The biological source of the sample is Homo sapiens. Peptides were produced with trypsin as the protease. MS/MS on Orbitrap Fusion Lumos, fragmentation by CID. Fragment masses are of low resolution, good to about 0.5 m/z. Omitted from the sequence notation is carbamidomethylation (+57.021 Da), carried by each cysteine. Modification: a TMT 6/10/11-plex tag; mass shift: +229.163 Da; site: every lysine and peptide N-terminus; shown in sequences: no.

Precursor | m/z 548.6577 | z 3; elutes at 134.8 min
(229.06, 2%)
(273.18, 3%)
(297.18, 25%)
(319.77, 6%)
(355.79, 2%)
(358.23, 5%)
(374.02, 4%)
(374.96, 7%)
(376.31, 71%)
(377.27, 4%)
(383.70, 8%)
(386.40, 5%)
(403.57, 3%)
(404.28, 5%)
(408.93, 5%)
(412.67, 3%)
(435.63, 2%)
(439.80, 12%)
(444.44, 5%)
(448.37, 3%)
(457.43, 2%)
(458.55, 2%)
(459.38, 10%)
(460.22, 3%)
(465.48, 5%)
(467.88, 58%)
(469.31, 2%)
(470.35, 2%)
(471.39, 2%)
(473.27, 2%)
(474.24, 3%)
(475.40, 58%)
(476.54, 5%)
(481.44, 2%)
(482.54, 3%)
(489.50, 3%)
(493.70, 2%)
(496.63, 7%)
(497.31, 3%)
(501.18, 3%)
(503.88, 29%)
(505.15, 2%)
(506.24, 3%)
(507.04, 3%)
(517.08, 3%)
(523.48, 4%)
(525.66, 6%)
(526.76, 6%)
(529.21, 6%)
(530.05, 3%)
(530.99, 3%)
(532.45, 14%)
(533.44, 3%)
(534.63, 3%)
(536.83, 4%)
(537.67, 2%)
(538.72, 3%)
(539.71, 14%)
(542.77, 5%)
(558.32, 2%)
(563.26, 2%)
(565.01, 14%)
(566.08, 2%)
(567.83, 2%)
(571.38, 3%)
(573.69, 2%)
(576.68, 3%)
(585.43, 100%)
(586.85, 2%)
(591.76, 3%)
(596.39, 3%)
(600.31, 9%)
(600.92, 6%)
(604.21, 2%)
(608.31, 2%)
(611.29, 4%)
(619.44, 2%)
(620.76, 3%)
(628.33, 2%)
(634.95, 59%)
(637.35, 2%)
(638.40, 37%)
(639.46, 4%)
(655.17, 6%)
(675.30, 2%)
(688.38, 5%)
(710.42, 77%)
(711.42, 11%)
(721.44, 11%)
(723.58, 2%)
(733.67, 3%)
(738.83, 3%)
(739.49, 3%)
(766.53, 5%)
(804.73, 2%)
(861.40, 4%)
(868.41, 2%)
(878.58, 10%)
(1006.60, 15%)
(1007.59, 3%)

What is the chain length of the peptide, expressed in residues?
A total of 10 residues.

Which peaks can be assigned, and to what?
y1 +K (376.31), y2 +V (475.40), y3 +Y (638.40), y4 +Q (766.53), y6^2+ +PA (467.88), b2 +AF (448.37), b3 +Y (611.29), b4 +V (710.42), b6 +PA (878.58), b6^2+ (439.80), b7 +Q (1006.60), b7^2+ (503.88), b8^2+ +Y (585.43), b9^2+ +V (634.95), y1 iso1 (377.27), y2 iso1 (476.54), y3 iso1 (639.46), b4 iso1 (711.42), b7 iso1 (1007.59)

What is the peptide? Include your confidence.
1. AFYVPAQYVK	0.99

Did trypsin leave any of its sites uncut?
Missed sites: 0.

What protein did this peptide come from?
Rho GTPase-activating protein 12 (ARHGAP12, Q8IWW6), residues 61 to 70.

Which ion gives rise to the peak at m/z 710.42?
Ion b4 is the peak at m/z 710.42: the first 4 residues (AFYV), charge 1+.